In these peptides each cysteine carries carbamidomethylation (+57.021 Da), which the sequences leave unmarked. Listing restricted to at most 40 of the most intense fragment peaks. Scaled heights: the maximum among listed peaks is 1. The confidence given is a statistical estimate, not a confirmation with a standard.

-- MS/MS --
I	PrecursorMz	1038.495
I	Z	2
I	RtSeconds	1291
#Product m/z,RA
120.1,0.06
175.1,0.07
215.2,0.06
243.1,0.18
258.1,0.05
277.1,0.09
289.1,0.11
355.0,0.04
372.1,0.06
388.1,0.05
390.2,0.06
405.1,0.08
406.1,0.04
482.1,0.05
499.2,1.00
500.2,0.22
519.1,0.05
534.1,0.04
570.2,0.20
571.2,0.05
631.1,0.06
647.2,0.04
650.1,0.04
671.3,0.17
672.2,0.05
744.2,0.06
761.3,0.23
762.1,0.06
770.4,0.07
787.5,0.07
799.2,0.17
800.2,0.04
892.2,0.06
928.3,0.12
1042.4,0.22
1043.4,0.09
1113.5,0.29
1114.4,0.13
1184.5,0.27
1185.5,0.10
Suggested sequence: IEFEQNMAANEQTAPINR (confidence 99%)
Modified residues: none; Chemical formula: C87H138N26O31S; Monoisotopic mass: 2074.9742 Da; Explained intensity: 89%; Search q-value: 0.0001; From protein: E3 ubiquitin-protein ligase Bre1 (Bre1, Q9VRP9); Organism: Drosophila melanogaster; Order not shown by the fragments: I1-E2, P15-I16
Peaks accounted for:
120.1,immonium F
175.1,y1
215.2,a2
243.1,b2
289.1,y2
372.1,b3-H2O
390.2,b3
482.1,y4-NH3
499.2,y4
500.2,y4 iso1
519.1,b4
570.2,y5
571.2,y5 iso1
647.2,b5
671.3,y6
672.2,y6 iso1
744.2,b6-NH3
761.3,b6
762.1,b6 iso1
770.4,y14-H2O^2+
799.2,y7
800.2,y7 iso1
892.2,b7
928.3,y8
1042.4,y9
1043.4,y9 iso1
1113.5,y10
1114.4,y10 iso1
1184.5,y11
1185.5,y11 iso1

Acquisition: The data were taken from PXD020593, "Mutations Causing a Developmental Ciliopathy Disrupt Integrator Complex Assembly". Species in the dataset: Drosophila melanogaster and Homo sapiens. Experimental condition: strain: S2. Digestion of the proteins employed trypsin. MS used: Orbitrap Fusion. Expect fragment mass errors of up to 0.5 m/z.